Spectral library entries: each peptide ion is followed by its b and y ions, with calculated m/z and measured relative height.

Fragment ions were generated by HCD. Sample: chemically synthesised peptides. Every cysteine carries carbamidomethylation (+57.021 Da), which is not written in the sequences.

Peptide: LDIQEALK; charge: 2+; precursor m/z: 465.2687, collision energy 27
    147.113/12 y1
    229.118/46 b2
    260.197/6 y2
    331.234/9 y3
    342.202/3 b3
    351.213/17 y6++
    460.277/19 y4
    588.335/42 y5
    599.304/1 b5
    670.341/4 b6
    701.419/97 y6
    816.446/100 y7

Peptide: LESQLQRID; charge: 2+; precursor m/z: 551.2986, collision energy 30
    134.045/2 y1
    243.134/51 b2
    247.129/4 y2
    330.166/7 b3
    386.719/1 y6++
    403.230/22 y3
    428.238/12 b7++
    430.235/6 y7++
    458.225/5 b4
    531.289/32 y4
    571.309/3 b5
    644.373/38 y5
    772.431/13 y6
    855.468/7 b7
    859.463/100 y7
    988.506/17 y8

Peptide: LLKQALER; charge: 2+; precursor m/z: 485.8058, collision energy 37
    175.119/26 y1
    227.175/4 b2
    304.162/4 y2
    372.722/21 y6++
    417.246/9 y3
    429.264/5 y7++
    483.329/2 b4
    488.283/51 y4
    616.341/100 y5
    744.436/80 y6
    857.520/14 y7

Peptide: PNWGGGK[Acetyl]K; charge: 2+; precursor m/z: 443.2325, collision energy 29
    147.113/11 y1
    212.103/76 b2
    317.218/7 y2
    374.240/8 y3
    398.182/7 b3
    431.261/23 y4
    488.283/76 y5
    569.247/2 b6
    674.362/100 y6
    739.352/2 b7
    788.405/65 y7

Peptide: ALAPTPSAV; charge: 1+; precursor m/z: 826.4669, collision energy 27
    185.128/2 b2
    256.166/6 b3
    276.155/2 y3
    353.218/2 b4
    373.208/96 y4
    454.266/9 b5
    474.256/4 y5
    571.309/100 y6
    638.351/7 b7
    642.346/31 y7
    709.388/14 b8

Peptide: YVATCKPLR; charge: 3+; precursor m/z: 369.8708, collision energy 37
    175.119/42 y1
    193.132/2 y3++
    257.179/2 y4++
    263.139/5 b2
    288.203/6 y2
    337.194/11 y5++
    385.256/100 y3
    387.718/8 y6++
    423.237/3 y7++
    513.351/38 y4
    673.381/31 y5
    774.429/13 y6
    845.466/5 y7